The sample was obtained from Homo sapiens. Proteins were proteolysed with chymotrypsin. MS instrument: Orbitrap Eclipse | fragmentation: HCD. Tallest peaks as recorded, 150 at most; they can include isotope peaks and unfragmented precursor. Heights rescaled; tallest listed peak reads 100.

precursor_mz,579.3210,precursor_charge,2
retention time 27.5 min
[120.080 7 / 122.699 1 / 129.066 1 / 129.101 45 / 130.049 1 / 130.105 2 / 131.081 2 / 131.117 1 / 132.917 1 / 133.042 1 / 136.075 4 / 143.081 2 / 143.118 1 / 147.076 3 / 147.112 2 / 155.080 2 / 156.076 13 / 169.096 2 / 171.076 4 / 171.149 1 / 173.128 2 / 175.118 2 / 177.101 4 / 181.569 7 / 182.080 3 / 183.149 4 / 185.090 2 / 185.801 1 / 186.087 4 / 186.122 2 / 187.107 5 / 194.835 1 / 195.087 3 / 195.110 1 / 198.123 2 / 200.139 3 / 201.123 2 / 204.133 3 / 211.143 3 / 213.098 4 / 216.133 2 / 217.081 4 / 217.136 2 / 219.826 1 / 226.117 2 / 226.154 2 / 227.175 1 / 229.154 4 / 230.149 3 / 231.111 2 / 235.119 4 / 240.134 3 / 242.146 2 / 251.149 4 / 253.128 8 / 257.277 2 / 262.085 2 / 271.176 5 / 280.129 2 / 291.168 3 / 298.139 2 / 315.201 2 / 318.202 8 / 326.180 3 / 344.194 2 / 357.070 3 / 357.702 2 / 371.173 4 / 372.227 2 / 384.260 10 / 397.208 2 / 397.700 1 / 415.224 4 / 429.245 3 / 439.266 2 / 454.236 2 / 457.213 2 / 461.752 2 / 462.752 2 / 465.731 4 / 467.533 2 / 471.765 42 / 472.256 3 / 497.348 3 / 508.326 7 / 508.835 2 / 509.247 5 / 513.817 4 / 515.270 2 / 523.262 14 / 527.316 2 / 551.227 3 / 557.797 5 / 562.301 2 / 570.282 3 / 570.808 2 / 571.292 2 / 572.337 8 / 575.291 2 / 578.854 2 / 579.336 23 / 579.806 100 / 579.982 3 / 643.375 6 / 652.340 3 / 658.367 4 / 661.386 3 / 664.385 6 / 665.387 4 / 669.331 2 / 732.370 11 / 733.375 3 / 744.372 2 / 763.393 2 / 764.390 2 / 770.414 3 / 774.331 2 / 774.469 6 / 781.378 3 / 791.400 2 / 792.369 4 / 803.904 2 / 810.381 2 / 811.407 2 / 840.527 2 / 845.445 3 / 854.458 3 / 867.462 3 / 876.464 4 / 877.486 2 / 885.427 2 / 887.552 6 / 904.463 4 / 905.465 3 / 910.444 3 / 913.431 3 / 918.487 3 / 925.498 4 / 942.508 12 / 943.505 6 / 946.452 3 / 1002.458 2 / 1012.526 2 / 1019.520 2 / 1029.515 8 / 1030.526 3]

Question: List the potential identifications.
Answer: KSPIC(+57.02)PALSGK
Reliability: 0.99

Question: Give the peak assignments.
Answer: 129.101 -> y1-18, 130.105 -> y1-18 13C, 133.042 -> imm. C(cam), 147.112 -> y1, 186.122 -> y2-18, 187.107 -> y2-17, 198.123 -> b2-18, 204.133 -> y2, 216.133 -> b2, 291.168 -> y3, 371.173 -> internal-PIC(+57.02), 462.752 -> y9-18^2, 471.765 -> y9^2, 515.270 -> y10^2, 570.808 -> prec-17^2, 572.337 -> y6, 732.370 -> y7, 733.375 -> y7 13C, 845.445 -> y8, 867.462 -> b8, 925.498 -> y9-17, 942.508 -> y9, 943.505 -> y9 13C, 1012.526 -> y10-17, 1029.515 -> y10, 1030.526 -> y10 13C